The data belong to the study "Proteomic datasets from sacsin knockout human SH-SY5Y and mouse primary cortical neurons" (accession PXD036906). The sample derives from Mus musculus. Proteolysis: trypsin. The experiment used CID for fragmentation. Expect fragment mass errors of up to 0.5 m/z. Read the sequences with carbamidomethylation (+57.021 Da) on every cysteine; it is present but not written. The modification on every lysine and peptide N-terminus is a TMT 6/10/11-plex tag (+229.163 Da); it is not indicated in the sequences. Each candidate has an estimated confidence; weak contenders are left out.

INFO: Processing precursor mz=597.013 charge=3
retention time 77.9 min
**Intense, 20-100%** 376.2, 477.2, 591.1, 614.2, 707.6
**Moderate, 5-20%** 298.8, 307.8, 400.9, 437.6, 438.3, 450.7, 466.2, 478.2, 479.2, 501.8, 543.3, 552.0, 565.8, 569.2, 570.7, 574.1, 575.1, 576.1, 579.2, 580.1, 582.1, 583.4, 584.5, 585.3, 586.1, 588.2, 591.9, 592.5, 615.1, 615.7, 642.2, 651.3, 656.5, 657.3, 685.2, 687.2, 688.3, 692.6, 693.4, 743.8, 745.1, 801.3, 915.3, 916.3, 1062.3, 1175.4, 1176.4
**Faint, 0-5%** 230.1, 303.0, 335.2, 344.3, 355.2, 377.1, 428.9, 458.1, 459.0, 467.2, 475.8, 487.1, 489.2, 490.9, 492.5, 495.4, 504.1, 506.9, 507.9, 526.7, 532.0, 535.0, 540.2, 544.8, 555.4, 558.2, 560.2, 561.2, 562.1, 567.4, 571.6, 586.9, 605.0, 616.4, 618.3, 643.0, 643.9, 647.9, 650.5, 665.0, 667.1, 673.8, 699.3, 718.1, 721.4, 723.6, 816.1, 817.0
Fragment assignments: 376.2: y_1 +K; 477.2: y_2 +T; 614.2: y_3 +H; 307.8: y_3(2+); 437.6: y_5(2+) +FL; 687.2: b_5; 915.3: b_7 +LD; 1175.4: b_9 +FL; 657.3: b_10(2+) +H; 707.6: b_11(2+) +T; 579.2: b_9-H2O(2+); 543.3: y_7-NH3(2+) or y_7-H2O(2+); 588.2: b_9(2+) or a_4; 591.1: precursor-H2O(3+); 377.1: y_1 M+1; 478.2: y_2 M+1; 615.1: y_3 M+1; 916.3: b_7 M+1; 1176.4: b_9 M+1
Leading candidate: DVATALDFLHTK
Est. probability: 0.99
Calculated mass: 1788.0187 Da; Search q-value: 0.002; Source protein: MAP kinase-interacting serine/threonine-protein kinase 1 (Mknk1, O08605)